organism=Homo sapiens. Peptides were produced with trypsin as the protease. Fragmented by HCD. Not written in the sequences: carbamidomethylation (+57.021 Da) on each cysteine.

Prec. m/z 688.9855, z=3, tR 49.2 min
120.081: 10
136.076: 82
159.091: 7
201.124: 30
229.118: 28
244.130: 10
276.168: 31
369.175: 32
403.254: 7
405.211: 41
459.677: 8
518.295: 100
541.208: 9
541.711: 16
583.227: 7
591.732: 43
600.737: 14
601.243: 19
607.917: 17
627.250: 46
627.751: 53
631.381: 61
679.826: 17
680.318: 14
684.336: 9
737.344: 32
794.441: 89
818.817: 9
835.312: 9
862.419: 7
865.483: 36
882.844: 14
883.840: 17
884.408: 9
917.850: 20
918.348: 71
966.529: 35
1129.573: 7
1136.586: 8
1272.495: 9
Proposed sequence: NAM[Oxidation]NMQETYTAYLIETR
Chance of being right: 50%
Other candidates: NAMNM[Oxidation]QETYTAYLIETR - 45%
Protein: Sorting nexin-4 (SNX4, O95219)
Location: 72-88
Organism: Homo sapiens
Measured neutral mass: 2063.935 Da
Explained peaks (first sequence): 518.295 y4; 794.441 y6; 136.076 imm. Y; 918.348 b8-18; 631.381 y5; 405.211 y3; 865.483 y7; 966.529 y8; 276.168 y2; 835.312 b7